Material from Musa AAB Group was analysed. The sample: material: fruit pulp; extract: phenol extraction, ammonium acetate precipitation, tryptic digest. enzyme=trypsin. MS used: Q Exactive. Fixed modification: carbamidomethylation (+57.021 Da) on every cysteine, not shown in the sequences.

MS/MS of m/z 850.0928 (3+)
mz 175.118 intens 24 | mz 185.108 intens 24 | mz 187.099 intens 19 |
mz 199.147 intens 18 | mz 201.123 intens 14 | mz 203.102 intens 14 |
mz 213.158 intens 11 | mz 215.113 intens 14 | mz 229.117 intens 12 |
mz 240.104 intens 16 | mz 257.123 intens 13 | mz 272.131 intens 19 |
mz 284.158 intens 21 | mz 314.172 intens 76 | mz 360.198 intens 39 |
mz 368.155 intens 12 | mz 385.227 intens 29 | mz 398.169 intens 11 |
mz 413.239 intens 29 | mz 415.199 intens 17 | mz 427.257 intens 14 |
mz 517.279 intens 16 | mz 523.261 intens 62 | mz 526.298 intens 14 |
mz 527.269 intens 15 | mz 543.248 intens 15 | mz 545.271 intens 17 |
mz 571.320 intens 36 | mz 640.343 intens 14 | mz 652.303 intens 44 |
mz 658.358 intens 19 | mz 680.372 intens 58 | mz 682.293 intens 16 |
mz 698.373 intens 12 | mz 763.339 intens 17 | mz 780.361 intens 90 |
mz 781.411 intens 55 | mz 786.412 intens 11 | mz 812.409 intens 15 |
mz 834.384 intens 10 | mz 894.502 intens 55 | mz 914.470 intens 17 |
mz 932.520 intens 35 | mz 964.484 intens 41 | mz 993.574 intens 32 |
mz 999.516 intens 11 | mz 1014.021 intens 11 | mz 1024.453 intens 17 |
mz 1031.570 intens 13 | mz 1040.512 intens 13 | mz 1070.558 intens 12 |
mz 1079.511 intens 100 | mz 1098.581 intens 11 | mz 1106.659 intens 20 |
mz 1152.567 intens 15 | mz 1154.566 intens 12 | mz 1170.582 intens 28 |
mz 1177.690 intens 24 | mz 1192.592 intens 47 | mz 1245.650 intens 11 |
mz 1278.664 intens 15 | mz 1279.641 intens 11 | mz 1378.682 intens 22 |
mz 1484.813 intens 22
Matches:
  TTVGWLQQQQWLDIAQEYGQR - confident
Mods: none
Error: +2.3 ppm
Backbone bonds with an ion: 14 of 20
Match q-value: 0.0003
From protein: Germin-like protein (GSMUA_249850.1, A0A804KQR0)
Location: 209-229
Neutral mass: 2547.257 Da
Peaks accounted for:
175.118 y1
201.123 internal TV
203.102 b2
229.117 internal LD
257.123 internal QQ
284.158 b3-H2O
360.198 y3
413.239 internal LDIA
415.199 internal WLD
517.279 a5
523.261 y4
545.271 b5
640.343 b6-H2O
652.303 y5
658.358 b6
763.339 y6-NH3
780.361 y6
786.412 b7
914.470 b8
964.484 y8
1079.511 y9
1152.567 b10-H2O
1170.582 b10
1192.592 y10
1378.682 y11